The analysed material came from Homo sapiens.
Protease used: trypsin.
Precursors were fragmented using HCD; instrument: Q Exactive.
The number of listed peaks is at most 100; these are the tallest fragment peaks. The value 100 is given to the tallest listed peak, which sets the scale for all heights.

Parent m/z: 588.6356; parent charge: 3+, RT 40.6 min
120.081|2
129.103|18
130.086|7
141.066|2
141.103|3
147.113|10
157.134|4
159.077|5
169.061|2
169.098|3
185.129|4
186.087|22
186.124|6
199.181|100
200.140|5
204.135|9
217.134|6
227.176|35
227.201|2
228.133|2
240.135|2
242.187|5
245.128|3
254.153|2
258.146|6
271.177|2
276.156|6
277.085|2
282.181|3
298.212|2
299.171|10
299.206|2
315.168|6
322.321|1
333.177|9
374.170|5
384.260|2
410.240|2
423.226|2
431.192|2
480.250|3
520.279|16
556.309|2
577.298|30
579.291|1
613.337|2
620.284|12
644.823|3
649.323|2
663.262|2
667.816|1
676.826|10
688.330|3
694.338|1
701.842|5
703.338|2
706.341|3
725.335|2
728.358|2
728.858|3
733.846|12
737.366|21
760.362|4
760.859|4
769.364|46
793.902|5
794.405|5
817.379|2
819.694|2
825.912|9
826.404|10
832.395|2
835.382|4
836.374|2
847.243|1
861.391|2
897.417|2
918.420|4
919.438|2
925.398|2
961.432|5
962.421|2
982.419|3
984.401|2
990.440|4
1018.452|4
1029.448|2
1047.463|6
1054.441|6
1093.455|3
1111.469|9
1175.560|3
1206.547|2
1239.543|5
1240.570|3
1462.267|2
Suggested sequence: LLANLKEM[+15.9949]EEPFE[+57.0215]K
Probability correct: 35%
Alternatives: LLANLKEM[+15.9949]EE[+57.0215]PFEK - 35%
Same sequence; the site is what is uncertain.
Measured neutral mass: 1762.885 Da
Fragment assignments under the best match: 147.113 = y1 +K, 333.177 = y2 +E[+57.0215], 480.250 = y3 +F, 577.298 = y4 +P, 706.341 = y5 +E, 835.382 = y6 +E, 982.419 = y7 +M[+15.9949], 1111.469 = y8 +E, 620.284 = y9^2 +K, 676.826 = y10^2 +L, 733.846 = y11^2 +N, 769.364 = y12^2 +A, 825.912 = y13^2 +L, 227.176 = b2 +LL, 298.212 = b3 +A, 129.103 = y1-18, 130.086 = y1-17, 315.168 = y2-18, 688.330 = y5-18, 817.379 = y6-18, 918.420 = y7-64, 1047.463 = y8-64, 1093.455 = y8-18, 1175.560 = y9-64, 644.823 = y10-64^2, 667.816 = y10-18^2, 701.842 = y11-64^2, 725.335 = y11-17^2, 737.366 = y12-64^2, 760.362 = y12-18^2, 760.859 = y12-17^2, 793.902 = y13-64^2, 199.181 = a2, 157.134 = int. LA-28, 185.129 = int. LA, 186.087 = int. AN, 200.140 = int. NL-28, 217.134 = int. PF-28, 228.133 = int. NL, 240.135 = int. KE-18, 242.187 = int. LK, 245.128 = int. PF, 258.146 = int. KE, 277.085 = int. EM[+15.9949], 299.171 = int. LAN, 374.170 = int. EPF, 431.192 = int. PFE[+57.0215], 120.081 = immonium F, 794.405 = y13-64^2 iso1